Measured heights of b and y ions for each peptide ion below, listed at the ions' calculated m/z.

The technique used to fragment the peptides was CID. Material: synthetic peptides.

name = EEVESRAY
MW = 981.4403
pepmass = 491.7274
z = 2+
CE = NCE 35
mz, INTENSITY, label
182.0812, 603, y1
253.1183, 282, y2
259.0925, 127, b2
313.1506, 72, y5 2+
358.1609, 58, b3
362.6848, 655, y6 2+
401.1905, 181, b7 2+
409.2194, 521, y3
427.2061, 41, y7 2+
496.2514, 477, y4
574.2355, 13, b5
625.2940, 1000, y5
724.3624, 307, y6
730.3366, 66, b6
801.3737, 247, b7
853.4050, 6, y7
//

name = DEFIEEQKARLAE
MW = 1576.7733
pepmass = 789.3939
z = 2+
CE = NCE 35
mz, INTENSITY, label
245.0768, 130, b2
332.1816, 29, y3
344.2110, 23, y6 2+
392.1452, 234, b3
408.2403, 5, y7 2+
488.2827, 226, y4
505.2293, 60, b4
510.2376, 52, b8 2+
537.2829, 51, y9 2+
559.3198, 283, y5
593.8250, 227, y10 2+
623.8068, 524, b10 2+
634.2719, 190, b5
667.3591, 451, y11 2+
680.3488, 250, b11 2+
687.4148, 227, y6
715.8674, 1000, b12 2+
731.8804, 626, y12 2+
763.3145, 134, b6
815.4734, 178, y7
891.3730, 78, b7
944.5160, 255, y8
1019.4680, 69, b8
1073.5586, 347, y9
1090.5051, 98, b9
1186.6426, 116, y10
1246.6062, 53, b10
1333.7111, 64, y11
1359.6903, 2, b11
1430.7274, 17, b12
1462.7537, 3, y12
//

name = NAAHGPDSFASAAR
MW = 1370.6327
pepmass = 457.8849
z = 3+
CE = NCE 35
mz, INTENSITY, label
159.1002, 23, y3 2+
175.1190, 32, y1
186.0873, 68, b2
202.6162, 16, y4 2+
226.1060, 5, b5 2+
238.1348, 90, y5 2+
246.1561, 93, y2
257.1244, 8, b3
274.6324, 7, b6 2+
311.6690, 94, y6 2+
317.1932, 209, y3
332.1459, 36, b7 2+
355.1850, 48, y7 2+
375.6619, 56, b8 2+
394.1833, 19, b4
404.2252, 1000, y4
412.6985, 70, y8 2+
449.1961, 714, b9 2+
451.2048, 79, b5
461.2249, 1, y9 2+
475.2623, 913, y5
484.7147, 613, b10 2+
489.7356, 13, y10 2+
528.2307, 154, b11 2+
548.2576, 7, b6
558.2651, 67, y11 2+
563.7493, 47, b12 2+
593.7836, 392, y12 2+
599.2678, 24, b13 2+
622.3307, 62, y6
663.2845, 45, b7
709.3628, 15, y7
750.3165, 109, b8
824.3897, 2, y8
897.3849, 81, b9
968.4221, 14, b10
978.4639, 2, y10
//

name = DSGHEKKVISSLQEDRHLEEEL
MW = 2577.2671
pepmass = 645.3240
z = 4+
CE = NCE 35
mz, INTENSITY, label
199.0770, 7, b4 2+
203.0663, 10, b2
260.0877, 11, b3
261.1445, 42, y2
261.4646, 42, b7 3+
294.4874, 10, b8 3+
309.1628, 5, y7 3+
332.1821, 6, b9 3+
347.5051, 16, y8 3+
361.1927, 11, b10 3+
385.1900, 5, y6 2+
390.1871, 39, y3
390.2034, 39, b11 3+
390.5193, 39, y9 3+
391.6932, 152, b7 2+
397.1466, 82, b4
433.2055, 22, y10 3+
441.2274, 159, b8 2+
463.2405, 103, y7 2+
470.5843, 36, b13 3+
497.7694, 216, b9 2+
513.5985, 50, b14 3+
519.2297, 35, y4
520.7540, 57, y8 2+
526.1892, 201, b5
541.2855, 40, b10 2+
551.9408, 158, b15 3+
584.8015, 66, b11 2+
599.6390, 52, y15 3+
603.9745, 136, b16 3+
649.6608, 146, b17 3+
654.2842, 59, b6
685.0356, 397, y17 3+
687.3555, 274, b18 3+
705.3728, 53, b13 2+
705.8466, 53, y11 2+
730.3697, 919, b19 3+
749.3626, 205, y12 2+
769.3727, 114, y6
769.8941, 114, b14 2+
773.3839, 1000, b20 3+
773.7361, 1000, y19 3+
782.3792, 132, b7
792.7433, 566, y20 3+
792.8787, 566, y13 2+
816.3981, 678, b21 3+
821.7540, 26, y21 3+
827.4076, 208, b15 2+
849.4207, 360, y14 2+
881.4476, 36, b8
898.9549, 236, y15 2+
905.4581, 64, b16 2+
925.4738, 25, y7
963.0024, 48, y16 2+
973.9875, 113, b17 2+
994.5316, 10, b9
1030.5297, 32, b18 2+
1040.5007, 21, y8
1081.5636, 1, b10
1091.5712, 9, y18 2+
1168.5957, 2, b11
1169.5433, 4, y9
1281.6797, 7, b12
1297.6019, 2, y10
1653.8079, 1, b15
//

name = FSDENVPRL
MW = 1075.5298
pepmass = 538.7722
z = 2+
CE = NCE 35
mz, INTENSITY, label
235.1077, 101, b2
288.2030, 41, y2
350.1347, 53, b3
364.2085, 12, y6 2+
385.2558, 1000, y3
421.7220, 28, y7 2+
473.2249, 295, b8 2+
479.1772, 107, b4
484.3242, 158, y4
593.2202, 58, b5
598.3671, 232, y5
692.2886, 280, b6
727.4097, 97, y6
789.3414, 13, b7
842.4366, 308, y7
929.4687, 84, y8
945.4424, 31, b8
//

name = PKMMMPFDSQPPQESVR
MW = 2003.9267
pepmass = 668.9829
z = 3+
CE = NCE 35
mz, INTENSITY, label
226.1550, 20, b2
274.1874, 8, y2
309.6639, 5, y5 2+
310.1419, 1, b5 2+
357.1955, 12, b3
358.1903, 79, y6 2+
361.2194, 46, y3
406.7167, 773, y7 2+
432.2025, 10, b7 2+
470.7460, 8, y8 2+
488.2360, 63, b4
489.7159, 129, b8 2+
490.2620, 129, y4
514.2620, 33, y9 2+
533.2319, 41, b9 2+
571.7755, 21, y10 2+
597.2612, 389, b10 2+
618.3206, 50, y5
619.2764, 307, b5
645.3097, 31, y11 2+
645.7876, 25, b11 2+
693.8361, 205, y12 2+
694.3140, 205, b12 2+
715.3734, 202, y6
716.3292, 98, b6
758.3433, 11, b13 2+
759.3563, 46, y13 2+
812.4261, 1000, y7
822.8646, 13, b14 2+
824.8765, 8, y14 2+
863.3976, 32, b7
866.3806, 6, b15 2+
890.3968, 18, y15 2+
915.9148, 22, b16 2+
940.4847, 19, y8
954.4443, 5, y16 2+
978.4246, 90, b8
1027.5167, 42, y9
1065.4567, 27, b9
1142.5437, 7, y10
1193.5151, 278, b10
1289.6121, 1, y11
1290.5680, 2, b11
//

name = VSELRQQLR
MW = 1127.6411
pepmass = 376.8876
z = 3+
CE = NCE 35
mz, INTENSITY, label
175.1190, 3, y1
187.1077, 121, b2
208.6344, 1, y3 2+
272.6637, 1, y4 2+
288.2030, 9, y2
293.1714, 10, b5 2+
316.1503, 10, b3
350.7143, 37, y5 2+
357.2007, 9, b6 2+
407.2563, 183, y6 2+
416.2616, 7, y3
421.2299, 3, b7 2+
429.2344, 6, b4
471.7776, 664, y7 2+
515.2936, 1000, y8 2+
544.3202, 10, y4
585.3355, 1, b5
//

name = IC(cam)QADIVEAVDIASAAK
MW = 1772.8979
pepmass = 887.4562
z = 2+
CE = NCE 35
mz, INTENSITY, label
274.1220, 35, b2
289.1870, 35, y3
376.2191, 94, y4
402.1806, 42, b3
423.2400, 2, y9 2+
447.2562, 93, y5
473.2177, 54, b4
560.3402, 84, y6
588.2446, 153, b5
651.3510, 1, y13 2+
675.3672, 427, y7
701.3287, 278, b6
750.8989, 46, y15 2+
774.4356, 295, y8
800.3971, 247, b7
830.9142, 57, y16 2+
845.4727, 393, y9
929.4397, 125, b8
974.5153, 749, y10
1000.4768, 144, b9
1073.5837, 1000, y11
1099.5452, 192, b10
1186.6677, 235, y12
1214.5721, 50, b11
1301.6947, 248, y13
1327.6562, 65, b12
1372.7318, 163, y14
1398.6934, 92, b13
1485.7253, 14, b14
1500.7904, 155, y15
1556.7625, 12, b15
1627.7996, 21, b16
1660.8210, 1, y16
//